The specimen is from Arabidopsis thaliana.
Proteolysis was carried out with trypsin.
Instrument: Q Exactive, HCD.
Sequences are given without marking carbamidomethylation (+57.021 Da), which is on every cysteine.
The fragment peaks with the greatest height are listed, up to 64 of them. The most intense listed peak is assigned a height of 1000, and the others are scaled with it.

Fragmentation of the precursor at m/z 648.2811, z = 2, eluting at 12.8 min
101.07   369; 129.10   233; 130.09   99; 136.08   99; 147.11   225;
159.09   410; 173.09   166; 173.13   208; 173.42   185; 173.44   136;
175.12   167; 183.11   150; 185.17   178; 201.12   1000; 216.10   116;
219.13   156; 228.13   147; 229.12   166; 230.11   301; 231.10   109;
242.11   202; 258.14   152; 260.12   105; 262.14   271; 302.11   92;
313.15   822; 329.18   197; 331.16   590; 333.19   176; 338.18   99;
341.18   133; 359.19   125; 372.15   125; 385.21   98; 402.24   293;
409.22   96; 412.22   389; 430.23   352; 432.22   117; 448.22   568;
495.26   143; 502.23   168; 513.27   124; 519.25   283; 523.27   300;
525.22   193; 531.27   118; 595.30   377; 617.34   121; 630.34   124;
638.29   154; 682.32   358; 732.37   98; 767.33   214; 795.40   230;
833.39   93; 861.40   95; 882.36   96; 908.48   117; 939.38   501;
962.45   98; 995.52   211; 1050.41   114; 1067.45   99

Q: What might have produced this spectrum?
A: DLQGDEDNAYR
Match confidence: firm, 99%

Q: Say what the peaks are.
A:
- 201.12: a2
- 939.38: y8
- 101.07: imm(Q)
- 523.27: y4
- 767.33: y6
- 329.18: a3
- 525.22: y9-H2O++
- 175.12: y1
- 229.12: b2
- 638.29: y5
- 1050.41: y9-NH3
- 136.08: imm(Y)
- 338.18: y2
- 1067.45: y9
- 882.36: y7
- 409.22: y3

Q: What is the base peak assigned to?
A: m/z 201.12 is identified as a2, representing the first 2 residues (DL), charge 1+, minus CO.

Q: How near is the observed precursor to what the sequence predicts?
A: A theoretical m/z of 648.2786 puts the error at +3.9 ppm.

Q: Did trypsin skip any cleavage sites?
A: There are none.